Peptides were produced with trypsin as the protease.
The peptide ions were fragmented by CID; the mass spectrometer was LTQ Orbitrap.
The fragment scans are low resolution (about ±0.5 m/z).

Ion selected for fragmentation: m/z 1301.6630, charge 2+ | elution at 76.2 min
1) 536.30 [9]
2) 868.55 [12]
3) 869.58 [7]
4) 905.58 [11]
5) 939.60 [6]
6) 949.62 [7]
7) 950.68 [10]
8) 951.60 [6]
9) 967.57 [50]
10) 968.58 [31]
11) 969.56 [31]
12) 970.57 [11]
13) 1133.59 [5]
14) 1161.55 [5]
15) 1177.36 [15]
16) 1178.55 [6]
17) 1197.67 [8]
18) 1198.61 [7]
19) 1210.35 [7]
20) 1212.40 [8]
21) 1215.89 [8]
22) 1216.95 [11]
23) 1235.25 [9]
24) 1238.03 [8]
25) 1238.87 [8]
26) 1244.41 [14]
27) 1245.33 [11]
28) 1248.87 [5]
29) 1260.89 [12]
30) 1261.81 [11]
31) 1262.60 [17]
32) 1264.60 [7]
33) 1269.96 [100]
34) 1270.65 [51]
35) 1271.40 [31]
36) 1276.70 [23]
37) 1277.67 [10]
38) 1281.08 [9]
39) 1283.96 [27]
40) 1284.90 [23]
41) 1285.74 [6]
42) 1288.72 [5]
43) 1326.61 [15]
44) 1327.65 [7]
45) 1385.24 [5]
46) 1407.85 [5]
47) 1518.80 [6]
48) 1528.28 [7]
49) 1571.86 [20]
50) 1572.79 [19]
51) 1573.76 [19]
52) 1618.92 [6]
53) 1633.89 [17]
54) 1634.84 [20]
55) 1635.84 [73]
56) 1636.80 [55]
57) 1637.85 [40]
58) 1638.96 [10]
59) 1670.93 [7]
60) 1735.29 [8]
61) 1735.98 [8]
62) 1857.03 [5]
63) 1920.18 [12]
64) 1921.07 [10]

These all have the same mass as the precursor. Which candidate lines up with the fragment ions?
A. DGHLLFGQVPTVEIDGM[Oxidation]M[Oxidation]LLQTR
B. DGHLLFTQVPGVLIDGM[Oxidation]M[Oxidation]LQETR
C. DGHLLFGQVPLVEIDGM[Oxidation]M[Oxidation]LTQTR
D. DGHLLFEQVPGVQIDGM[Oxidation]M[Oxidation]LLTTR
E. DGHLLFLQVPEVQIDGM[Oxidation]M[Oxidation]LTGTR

C = DGHLLFGQVPLVEIDGM[Oxidation]M[Oxidation]LTQTR. Looking at matched b and y ions, we get 9 for A, 6 for B, 15 for C, 4 for D and 4 for E.

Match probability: 90%
Peak labels:
ion	m/z
b5	536.30
b8	868.55
b8 M+1	869.58
a9	939.60
b9-18	949.62
b9	967.57
b9 M+1	968.58
y10	1197.67
y10 M+1	1198.61
y21^2	1215.89
y22-18^2	1235.25
y22^2	1244.41
b12	1276.70
b12 M+1	1277.67
y11	1326.61
y11 M+1	1327.65
b14	1518.80
y14-17	1618.92
b15	1633.89
b15 M+1	1634.84
y14	1635.84
y14 M+1	1636.80
y17	1920.18
y17 M+1	1921.07